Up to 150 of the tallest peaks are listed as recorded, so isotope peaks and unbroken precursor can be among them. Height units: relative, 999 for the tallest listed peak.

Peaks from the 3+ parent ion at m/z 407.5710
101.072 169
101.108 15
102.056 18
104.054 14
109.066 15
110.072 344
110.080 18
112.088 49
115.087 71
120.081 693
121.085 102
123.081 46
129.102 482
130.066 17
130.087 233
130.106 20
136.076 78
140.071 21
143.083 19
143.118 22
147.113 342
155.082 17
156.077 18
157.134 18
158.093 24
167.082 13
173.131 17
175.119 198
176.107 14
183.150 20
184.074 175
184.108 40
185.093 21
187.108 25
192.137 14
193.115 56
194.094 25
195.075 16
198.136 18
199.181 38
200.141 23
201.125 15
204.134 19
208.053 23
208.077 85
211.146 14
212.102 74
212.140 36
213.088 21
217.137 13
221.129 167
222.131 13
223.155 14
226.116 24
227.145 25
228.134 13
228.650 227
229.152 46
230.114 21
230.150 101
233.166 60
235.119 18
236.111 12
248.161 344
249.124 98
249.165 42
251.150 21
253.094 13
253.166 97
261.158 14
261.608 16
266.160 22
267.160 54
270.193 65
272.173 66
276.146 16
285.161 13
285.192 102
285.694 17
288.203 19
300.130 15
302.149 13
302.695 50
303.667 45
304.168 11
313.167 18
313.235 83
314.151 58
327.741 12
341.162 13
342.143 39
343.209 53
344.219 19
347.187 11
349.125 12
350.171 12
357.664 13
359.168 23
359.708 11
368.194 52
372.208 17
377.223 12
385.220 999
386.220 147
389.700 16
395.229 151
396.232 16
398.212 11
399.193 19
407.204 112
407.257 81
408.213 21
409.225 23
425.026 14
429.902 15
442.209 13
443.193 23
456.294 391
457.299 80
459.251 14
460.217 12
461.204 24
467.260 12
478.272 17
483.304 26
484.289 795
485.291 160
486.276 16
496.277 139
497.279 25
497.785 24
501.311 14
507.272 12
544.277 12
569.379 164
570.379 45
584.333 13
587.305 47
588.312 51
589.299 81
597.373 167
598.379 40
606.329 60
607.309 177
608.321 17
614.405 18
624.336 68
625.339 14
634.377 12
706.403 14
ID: LRDVIQTFTK (very high, 99%)
PTMs: none
Molecular formula: C55H93N15O16
Matched intensity: 66%
Cleavages seen: 8 of 9
Taxon: Neurospora crassa
Residues whose order the peaks leave open: L1-R2
Fragment ions: 101.072 imm. Q, 101.108 imm. K, 112.088 imm. R-NH3, 120.081 imm. F, 121.085 imm. F M+1, 129.102 y1-H2O, 130.087 y1-NH3, 130.106 y1-H2O M+1, 147.113 y1, 184.108 b3-H2O++, 193.115 b3++, 212.102 int(QT-H2O), 221.129 int(TF-CO), 222.131 int(TF-CO) M+1, 230.114 int(QT), 230.150 y2-H2O, 248.161 y2, 249.124 int(TF), 249.165 y2 M+1, 253.166 b2-NH3, 270.193 b2, 303.667 y5-H2O++, 304.168 y5-H2O++ M+1, 350.171 int(TFT), 368.194 b3-NH3, 377.223 y3-H2O, 385.220 b3, 386.220 b3 M+1, 395.229 y3, 396.232 y3 M+1, 456.294 a4, 457.299 a4 M+1, 467.260 b4-NH3, 478.272 y4-H2O, 484.289 b4, 485.291 b4 M+1, 496.277 y4, 497.279 y4 M+1, 569.379 a5, 570.379 a5 M+1, 597.373 b5, 598.379 b5 M+1, 606.329 y5-H2O, 607.309 y5-NH3, 624.336 y5, 625.339 y5 M+1

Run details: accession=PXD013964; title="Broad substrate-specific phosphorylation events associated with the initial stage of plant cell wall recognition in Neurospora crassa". Species: Neurospora crassa. Conditions of this sample: strain: FGSC 2489; genotype: wild type; medium: Vogel's salts, pre-grown on 2% sucrose; treatment: glucomannodextrins; dose: 2 mM; time: 2 minute; extract: IMAC phosphopeptide enrichment. Protease used: trypsin. Note that the instrument was Q Exactive.